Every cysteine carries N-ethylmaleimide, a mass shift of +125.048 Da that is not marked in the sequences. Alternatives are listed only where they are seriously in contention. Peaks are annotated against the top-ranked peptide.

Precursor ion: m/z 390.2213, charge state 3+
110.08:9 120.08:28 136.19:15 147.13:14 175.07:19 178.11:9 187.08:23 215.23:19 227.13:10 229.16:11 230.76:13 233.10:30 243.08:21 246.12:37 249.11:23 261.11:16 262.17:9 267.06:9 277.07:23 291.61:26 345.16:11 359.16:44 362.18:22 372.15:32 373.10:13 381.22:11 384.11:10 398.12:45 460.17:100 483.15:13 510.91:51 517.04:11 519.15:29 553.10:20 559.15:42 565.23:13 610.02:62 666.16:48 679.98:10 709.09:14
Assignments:
mz,ion
460.17,y4
610.02,b5
398.12,b3
359.16,y3
559.15,y5
246.12,y2
233.10,a2
519.15,y9++
243.08,b2-H2O
175.07,y1
261.11,b2
709.09,b6
230.76,y4++
483.15,a4
110.08,imm H
Match: MEHIVVTIAR
P(correct): 0.99
Close rivals: nothing close
Molecular formula: C51H89N15O14S
Intensity explained: 51%
Backbone bonds with an ion: 8 of 9
Precursor neutral mass: 1167.642 Da

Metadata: Enzymatic digestion was performed using trypsin. Fragmentation was carried out by HCD, with Orbitrap Fusion Lumos as the instrument. The fragment scans are low resolution (about ±0.5 m/z).